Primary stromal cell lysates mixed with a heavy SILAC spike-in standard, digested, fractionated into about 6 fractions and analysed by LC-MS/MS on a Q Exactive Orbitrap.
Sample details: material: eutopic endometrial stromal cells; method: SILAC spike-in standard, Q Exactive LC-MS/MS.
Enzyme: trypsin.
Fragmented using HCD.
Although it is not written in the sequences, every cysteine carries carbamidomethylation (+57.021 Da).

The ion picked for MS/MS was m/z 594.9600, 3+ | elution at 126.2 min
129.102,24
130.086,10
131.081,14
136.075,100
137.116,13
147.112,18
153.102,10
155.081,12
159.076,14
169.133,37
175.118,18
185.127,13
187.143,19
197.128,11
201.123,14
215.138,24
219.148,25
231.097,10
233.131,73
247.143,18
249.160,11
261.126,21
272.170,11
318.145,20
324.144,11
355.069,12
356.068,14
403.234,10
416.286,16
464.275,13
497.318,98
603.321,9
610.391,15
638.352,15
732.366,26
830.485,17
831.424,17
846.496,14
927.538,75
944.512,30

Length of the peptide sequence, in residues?
Number of residues: 15.

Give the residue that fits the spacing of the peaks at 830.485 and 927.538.
The residue matching the gap of 97.053 is proline (P), residue mass 97.053.

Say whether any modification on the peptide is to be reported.
Modified: yes (oxidation on M1).

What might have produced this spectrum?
{"M(+15.99)ITEDSYPGYIPKPR": 0.99}

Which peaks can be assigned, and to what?
mz,ion
136.08,immonium Y
155.08,PG internal
175.12,y1
187.14,IT-CO internal
197.13,b2-CH4SO
215.14,IT internal
231.10,TE internal
233.13,a2
249.16,y4++
261.13,b2
272.17,y2
318.15,YPG internal
464.28,y8++
497.32,y4
830.49,y7
927.54,y8

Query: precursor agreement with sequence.
m/z (calc) = 594.9626; error = -4.3 ppm.

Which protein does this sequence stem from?
Cell migration-inducing and hyaluronan-binding protein (CEMIP, Q8WUJ3), residues 650 to 664.